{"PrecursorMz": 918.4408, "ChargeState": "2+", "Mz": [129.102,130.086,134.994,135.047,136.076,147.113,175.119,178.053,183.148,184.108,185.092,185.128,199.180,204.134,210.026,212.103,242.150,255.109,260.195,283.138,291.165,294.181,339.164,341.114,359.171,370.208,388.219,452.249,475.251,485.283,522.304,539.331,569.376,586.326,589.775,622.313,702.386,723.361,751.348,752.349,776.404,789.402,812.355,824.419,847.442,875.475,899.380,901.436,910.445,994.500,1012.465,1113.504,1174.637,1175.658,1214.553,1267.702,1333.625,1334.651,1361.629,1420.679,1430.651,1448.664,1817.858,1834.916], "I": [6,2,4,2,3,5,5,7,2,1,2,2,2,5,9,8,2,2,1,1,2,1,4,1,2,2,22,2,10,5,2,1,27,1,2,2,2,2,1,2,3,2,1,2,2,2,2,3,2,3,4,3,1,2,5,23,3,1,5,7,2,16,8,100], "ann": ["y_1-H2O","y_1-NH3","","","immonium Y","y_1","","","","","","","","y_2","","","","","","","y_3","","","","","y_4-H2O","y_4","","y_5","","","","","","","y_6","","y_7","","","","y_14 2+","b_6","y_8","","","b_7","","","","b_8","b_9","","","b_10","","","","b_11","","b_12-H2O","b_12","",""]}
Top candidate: [Acetyl]-TDRYSFSLTTFSPSGK 99%
Formula: C82H122N20O28
Matched intensity: 27%
Bond coverage: 11 of 15
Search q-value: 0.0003
From protein: Proteasome subunit alpha type-2 (PRE8, P23639)
Organism: Saccharomyces cerevisiae
Measured neutral mass: 1834.867 Da

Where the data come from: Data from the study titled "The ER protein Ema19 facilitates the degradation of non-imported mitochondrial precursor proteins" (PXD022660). The study's record names Chlamydomonas reinhardtii and Saccharomyces cerevisiae. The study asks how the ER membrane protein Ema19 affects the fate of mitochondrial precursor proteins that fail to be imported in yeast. Conditions of this sample: material: cell lysate; medium: full medium with 2% glucose; extract: GFP-Trap co-immunoprecipitation, on-bead tryptic digest. Digest: trypsin. For these measurements the instrument was Q Exactive HF. Charge deconvolution was applied to those fragments whose charge was readable.